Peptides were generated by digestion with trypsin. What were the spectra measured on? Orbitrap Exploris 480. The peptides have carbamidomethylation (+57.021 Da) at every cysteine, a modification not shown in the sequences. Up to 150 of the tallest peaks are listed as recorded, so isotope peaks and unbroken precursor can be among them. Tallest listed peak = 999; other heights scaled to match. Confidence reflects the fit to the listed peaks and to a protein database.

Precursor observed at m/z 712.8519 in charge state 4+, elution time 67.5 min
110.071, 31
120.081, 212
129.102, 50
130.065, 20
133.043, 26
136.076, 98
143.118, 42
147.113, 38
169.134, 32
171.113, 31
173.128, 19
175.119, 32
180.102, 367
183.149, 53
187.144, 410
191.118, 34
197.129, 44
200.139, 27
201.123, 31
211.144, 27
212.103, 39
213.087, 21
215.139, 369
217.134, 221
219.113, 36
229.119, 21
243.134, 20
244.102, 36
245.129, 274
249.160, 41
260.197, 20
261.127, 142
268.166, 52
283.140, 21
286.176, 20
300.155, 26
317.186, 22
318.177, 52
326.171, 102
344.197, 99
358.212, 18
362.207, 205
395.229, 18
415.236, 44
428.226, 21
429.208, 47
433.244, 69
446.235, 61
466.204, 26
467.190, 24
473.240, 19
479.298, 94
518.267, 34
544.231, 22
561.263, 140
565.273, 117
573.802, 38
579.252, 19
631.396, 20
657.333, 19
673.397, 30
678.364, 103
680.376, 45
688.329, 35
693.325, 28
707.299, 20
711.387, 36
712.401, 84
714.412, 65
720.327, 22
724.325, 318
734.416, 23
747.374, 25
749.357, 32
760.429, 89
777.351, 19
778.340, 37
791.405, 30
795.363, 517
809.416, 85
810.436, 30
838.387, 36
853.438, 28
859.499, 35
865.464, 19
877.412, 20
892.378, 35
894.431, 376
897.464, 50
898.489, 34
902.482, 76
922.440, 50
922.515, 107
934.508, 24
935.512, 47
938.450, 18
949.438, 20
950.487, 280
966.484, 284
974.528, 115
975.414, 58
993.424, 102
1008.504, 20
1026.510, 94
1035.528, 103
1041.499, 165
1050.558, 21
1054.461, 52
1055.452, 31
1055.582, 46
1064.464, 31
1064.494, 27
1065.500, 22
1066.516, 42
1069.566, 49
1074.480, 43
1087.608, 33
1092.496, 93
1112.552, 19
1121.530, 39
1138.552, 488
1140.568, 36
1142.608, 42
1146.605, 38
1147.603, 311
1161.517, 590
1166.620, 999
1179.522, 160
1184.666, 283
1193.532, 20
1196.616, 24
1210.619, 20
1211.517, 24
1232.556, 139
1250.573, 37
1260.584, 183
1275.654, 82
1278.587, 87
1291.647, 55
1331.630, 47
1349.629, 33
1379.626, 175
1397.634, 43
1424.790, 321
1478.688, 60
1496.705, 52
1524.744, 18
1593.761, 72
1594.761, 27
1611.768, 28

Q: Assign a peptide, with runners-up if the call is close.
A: TLFAPDEAVAHGDTVSVPFVAYDQNGK - confident

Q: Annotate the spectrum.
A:
mz,ion
110.071,imm(H)
120.081,imm(F)
129.102,y1-H2O
136.076,imm(Y)
147.113,y1
187.144,a2
197.129,b2-H2O
215.139,b2
268.166,internal VSV-H2O
286.176,internal VSV
300.155,internal EAV
318.177,y3
344.197,b3-H2O
362.207,b3
415.236,b4-H2O
428.226,y4-H2O
429.208,y4-NH3
433.244,b4
446.235,y4
544.231,y5-NH3
561.263,y5
693.325,internal PFVAYD
707.299,y6-NH3
724.325,y6
777.351,y7-H2O
778.340,y7-NH3
795.363,y7
877.412,y8-NH3
894.431,y8
1041.499,y9
1121.530,y10-NH3
1138.552,y10
1524.744,b15
1593.761,b16-H2O
1594.761,b16-H2O+i
1611.768,b16

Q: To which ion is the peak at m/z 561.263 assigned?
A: m/z 561.263 is labelled y5, which refers to the last 5 residues (DQNGK), charge 1+.

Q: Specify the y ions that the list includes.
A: y1, y3, y4, y5, y6, y7, y8, y9 and y10.

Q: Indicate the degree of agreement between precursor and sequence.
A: Theoretical m/z 712.8502; mass error +2.4 ppm.